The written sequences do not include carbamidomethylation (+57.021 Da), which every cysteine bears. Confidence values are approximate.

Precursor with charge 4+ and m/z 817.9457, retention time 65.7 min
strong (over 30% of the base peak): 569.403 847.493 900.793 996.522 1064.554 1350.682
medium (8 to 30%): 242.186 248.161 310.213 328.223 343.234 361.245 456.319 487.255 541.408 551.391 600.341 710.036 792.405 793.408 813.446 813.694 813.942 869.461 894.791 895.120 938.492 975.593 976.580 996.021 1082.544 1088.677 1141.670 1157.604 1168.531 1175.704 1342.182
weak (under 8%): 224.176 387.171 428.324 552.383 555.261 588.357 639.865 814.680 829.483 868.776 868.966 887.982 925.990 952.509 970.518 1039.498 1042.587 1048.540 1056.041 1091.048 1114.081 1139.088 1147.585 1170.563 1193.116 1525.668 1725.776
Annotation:
ion	m/z
y2 +TK	248.161
y3 +I	361.245
y7	847.493
y8 +K	975.593
y9 +L	1088.677
y10 +S	1175.704
y10++	588.357
y15++	887.982
y16++ +E	952.509
y17++ +S	996.021
y18++ +H	1064.554
y18+++	710.036
y19++ +V	1114.081
y20++ +S	1157.604
y21++ +A	1193.116
y24++ +PSM	1350.682
y24+++	900.793
y25+++ +I	938.492
b2 +KL	242.186
b3 +T	343.234
b4 +L	456.319
b5 +I	569.403
b10	1042.587
b11 +V	1141.670
b12++ +H	639.865
b16++	868.966
b17++ +N	925.990
b20++ +NES	1091.048
b21++ +L	1147.585
y7-H2O	829.483
y18-NH3++	1056.041
y24-NH3++	1342.182
b2-H2O	224.176
b5-H2O	551.391
b5-NH3	552.383
b20-NH3++	1082.544
b21-NH3++	1139.088
a4	428.324
a5	541.408
precursor-H2O++++	813.446
precursor-NH3++++	813.694
internal LTL-H2O	310.213
internal LTL	328.223
internal PSMA	387.171
internal PLFE	487.255
internal PLFEI	600.341
precursor-NH3++++ isotope	813.942
b16++ isotope	869.461
y17++ isotope	996.522
Possible peptides:
- KLTLIPSMASVHSELENNESLKPLFEITK, probability 0.99
Mods: none; Elemental formula: C146H242N36O46S; Intensity explained: 88%; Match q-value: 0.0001; Protein match: DUF945 family protein (GPY51_03915, A0A6L9JGS7); Neutral mass: 3267.754 Da; Stretches of unproven order: K1-L2, P6-M8, L15-E16, N18-E19, P23-E26, T28-K29

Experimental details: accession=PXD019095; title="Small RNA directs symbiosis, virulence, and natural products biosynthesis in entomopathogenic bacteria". The sample was prepared from Photorhabdus laumondii. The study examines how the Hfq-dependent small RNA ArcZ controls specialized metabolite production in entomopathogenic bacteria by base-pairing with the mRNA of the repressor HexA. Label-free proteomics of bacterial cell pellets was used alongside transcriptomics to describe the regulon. The digesting enzyme was trypsin. Instrument used: Q Exactive.